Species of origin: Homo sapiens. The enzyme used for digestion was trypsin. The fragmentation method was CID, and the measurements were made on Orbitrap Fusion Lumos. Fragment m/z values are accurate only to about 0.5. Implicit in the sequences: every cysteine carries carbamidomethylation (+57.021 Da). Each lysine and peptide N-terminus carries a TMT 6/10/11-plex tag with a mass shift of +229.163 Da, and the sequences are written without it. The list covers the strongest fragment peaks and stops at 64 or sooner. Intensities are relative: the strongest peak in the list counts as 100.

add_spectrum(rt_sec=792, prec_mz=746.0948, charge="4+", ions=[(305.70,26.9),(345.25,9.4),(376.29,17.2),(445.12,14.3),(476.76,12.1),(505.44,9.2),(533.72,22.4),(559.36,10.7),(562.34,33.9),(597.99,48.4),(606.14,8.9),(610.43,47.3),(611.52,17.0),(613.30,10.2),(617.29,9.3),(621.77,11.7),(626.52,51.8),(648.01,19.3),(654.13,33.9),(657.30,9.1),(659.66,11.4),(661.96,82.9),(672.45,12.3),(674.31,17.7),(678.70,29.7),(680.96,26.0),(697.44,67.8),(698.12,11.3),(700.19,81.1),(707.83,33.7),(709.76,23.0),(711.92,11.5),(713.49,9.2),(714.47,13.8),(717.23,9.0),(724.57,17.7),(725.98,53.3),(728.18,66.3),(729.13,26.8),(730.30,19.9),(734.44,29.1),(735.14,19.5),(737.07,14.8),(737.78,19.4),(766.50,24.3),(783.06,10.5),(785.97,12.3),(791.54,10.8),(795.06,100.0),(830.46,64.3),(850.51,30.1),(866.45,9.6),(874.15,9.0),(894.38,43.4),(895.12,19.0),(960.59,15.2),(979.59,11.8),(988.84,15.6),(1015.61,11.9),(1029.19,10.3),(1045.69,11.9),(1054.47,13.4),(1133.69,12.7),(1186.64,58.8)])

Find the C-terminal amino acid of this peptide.
Residue: lysine (K).

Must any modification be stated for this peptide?
Negative.

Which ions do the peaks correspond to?
b3++ or y3++ 305.70, b1+ 345.25, y1+ 376.29, b9++ 476.76, b10++ 505.44, b11++ 533.72, y7++ 559.36, b12++ 562.34, b13++ 597.99, y3+ 610.43, y3+ isotope 611.52, b14++ 626.52, b15++ 661.96, y10++ 680.96, b16++ 697.44, b17++ 725.98, y13++ or y26-H2O+++ 766.50, b19++ 783.06, y14++ 795.06, y15++ 830.46, y17++ 894.38, y21++ 1015.61, y27++ or b27++ 1186.64

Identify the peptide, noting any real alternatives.
DQHGGGGGGGGGAGAAGGGGGGENYDDPHK
Est. probability: 99%